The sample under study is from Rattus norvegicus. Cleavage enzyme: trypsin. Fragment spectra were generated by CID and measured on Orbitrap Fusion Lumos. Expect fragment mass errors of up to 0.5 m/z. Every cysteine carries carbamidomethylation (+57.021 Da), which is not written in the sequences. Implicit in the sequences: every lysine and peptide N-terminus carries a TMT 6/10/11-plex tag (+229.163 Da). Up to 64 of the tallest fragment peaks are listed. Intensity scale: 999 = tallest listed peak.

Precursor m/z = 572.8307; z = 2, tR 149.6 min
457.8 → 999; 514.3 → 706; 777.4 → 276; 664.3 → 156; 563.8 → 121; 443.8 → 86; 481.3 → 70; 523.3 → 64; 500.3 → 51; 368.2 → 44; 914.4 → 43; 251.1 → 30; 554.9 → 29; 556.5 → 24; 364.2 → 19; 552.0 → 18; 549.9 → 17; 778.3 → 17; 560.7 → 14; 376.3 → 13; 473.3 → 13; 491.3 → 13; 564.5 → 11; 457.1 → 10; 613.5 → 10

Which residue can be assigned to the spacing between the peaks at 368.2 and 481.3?
A difference of 113.1 is observed; it matches leucine or isoleucine (L/I), residue mass 113.1.

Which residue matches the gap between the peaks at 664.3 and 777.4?
Difference 113.1, in line with leucine or isoleucine (L/I) (residue mass 113.1).

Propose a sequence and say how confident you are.
YAAELHLV
Conf.: 99%

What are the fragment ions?
368.2 y3; 457.8 b6++; 481.3 y4; 514.3 b7++; 563.8 parent-H2O++; 664.3 b4; 777.4 b5; 778.3 b5 isotope; 914.4 b6